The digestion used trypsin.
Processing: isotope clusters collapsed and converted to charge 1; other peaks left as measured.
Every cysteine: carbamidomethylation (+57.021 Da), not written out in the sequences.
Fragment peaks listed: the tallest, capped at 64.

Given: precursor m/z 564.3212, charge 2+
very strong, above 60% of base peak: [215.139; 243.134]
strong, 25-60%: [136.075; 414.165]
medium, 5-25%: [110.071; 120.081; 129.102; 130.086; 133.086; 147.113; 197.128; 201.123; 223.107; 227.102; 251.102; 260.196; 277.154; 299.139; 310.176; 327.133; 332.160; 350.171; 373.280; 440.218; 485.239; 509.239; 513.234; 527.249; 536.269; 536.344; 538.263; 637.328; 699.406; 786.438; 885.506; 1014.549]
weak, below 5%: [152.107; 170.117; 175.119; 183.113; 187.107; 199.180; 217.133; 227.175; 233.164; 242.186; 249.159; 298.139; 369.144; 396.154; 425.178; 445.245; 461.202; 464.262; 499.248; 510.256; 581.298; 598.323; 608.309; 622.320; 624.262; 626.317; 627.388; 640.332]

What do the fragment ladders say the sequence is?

The precursor ion at m/z 564.3212 carries charge 2+, so its neutral mass is 1126.628 Da.

y-ion ladder, read starting at the C-terminus, from H2O plus a proton (19.018):
y1 147.113: +128.095 = K
y2 260.196: +113.083 = L/I
y3 373.280: +113.084 = L/I
y4 536.344: +163.064 = Y
y5 699.406: +163.062 = Y
y6 786.438: +87.032 = S
y7 885.506: +99.068 = V
y8 1014.549: +129.043 = E
Delta (MH+ - last y): 113.09 = L/I

We match the spectrum to LEVSYYLLK, calculated mass 1126.627 Da. The ladders do not distinguish L from I.

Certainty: 99%
Fragment ions:
  147.113 y1 +K
  260.196 y2 +L
  373.280 y3 +L
  536.344 y4 +Y
  699.406 y5 +Y
  786.438 y6 +S
  885.506 y7 +V
  1014.549 y8 +E
  243.134 b2 +LE
  129.102 y1-H2O
  130.086 y1-NH3
  242.186 y2-H2O
  215.139 a2
  187.107 VS internal
  199.180 LL-CO internal
  223.107 SY-CO internal
  227.175 LL internal
  249.159 YL-CO internal
  251.102 SY internal
  277.154 YL internal
  299.139 YY-CO internal
  327.133 YY internal
  332.160 VSY-H2O internal
  350.171 VSY internal
  396.154 SYY-H2O internal
  414.165 SYY internal
  440.218 YYL internal
  513.234 VSYY internal
  527.249 SYYL internal
  136.075 immonium Y